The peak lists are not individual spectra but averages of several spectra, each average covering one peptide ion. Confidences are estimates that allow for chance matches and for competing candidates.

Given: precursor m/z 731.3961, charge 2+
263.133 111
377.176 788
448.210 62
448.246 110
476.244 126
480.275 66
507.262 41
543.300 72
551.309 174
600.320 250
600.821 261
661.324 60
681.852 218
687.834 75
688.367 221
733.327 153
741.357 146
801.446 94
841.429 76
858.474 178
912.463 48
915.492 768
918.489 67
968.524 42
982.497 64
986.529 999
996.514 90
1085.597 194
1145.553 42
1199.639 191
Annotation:
ion	m/z
b2	263.13
b3	377.18
int YNVA	448.21
a4	448.25
b4	476.24
y4	480.28
y11^2	543.30
y5	551.31
y12^2	600.32
y12^2 isotope	600.82
b7	661.32
y13^2	681.85
y6	688.37
y7	801.45
y8	858.47
y9	915.49
b10	982.50
y10	986.53
y11	1085.60
b11	1145.55
y12	1199.64
Shortlist:
1. VYNVAGGIHAYAVK - confident, 99%
PTMs: none | Explained intensity: 87% | Bond coverage: 11 of 13 | Stretches of unproven order: A12-K14

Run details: Sample organism: Zea mays. Ions fragmented via CID.